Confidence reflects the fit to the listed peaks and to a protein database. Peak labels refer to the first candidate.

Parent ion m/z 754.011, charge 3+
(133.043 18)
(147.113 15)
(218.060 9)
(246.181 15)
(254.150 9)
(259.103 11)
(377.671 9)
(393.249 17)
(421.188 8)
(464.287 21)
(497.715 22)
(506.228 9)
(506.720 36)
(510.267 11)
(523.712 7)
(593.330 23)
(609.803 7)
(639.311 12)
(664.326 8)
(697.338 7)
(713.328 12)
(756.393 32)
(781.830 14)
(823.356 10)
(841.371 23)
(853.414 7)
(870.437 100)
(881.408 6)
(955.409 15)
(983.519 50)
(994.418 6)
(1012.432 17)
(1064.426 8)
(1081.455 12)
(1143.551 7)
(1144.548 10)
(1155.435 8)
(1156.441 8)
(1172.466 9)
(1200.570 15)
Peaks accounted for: y1 +K (147.113), y2 +V (246.181), y3 +F (393.249), y4 +A (464.287), y5 +E (593.330), y6 +Y (756.393), y7 +N (870.437), y8 +I (983.519), y9 +C(cam) (1143.551), y10 +G (1200.570), y14 2+ (823.356), y7-NH3 (853.414), internal GC(cam) (218.060), internal SNG (259.103), imm C(cam) (133.043)
Ranked matches:
- (carb)-ALMAGQEDSNGC(cam)INYEAFVK, 99%
Modified residues: carbamylation on the N-terminus and carbamidomethylation on C12; Calculated mass: 2258.9936 Da; Intensity explained: 55%; Bond coverage: 11 of 19; Taxon: Homo sapiens; Measured neutral mass: 2259.011 Da

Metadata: The sample was obtained from Homo sapiens. The data were collected using HCD fragmentation.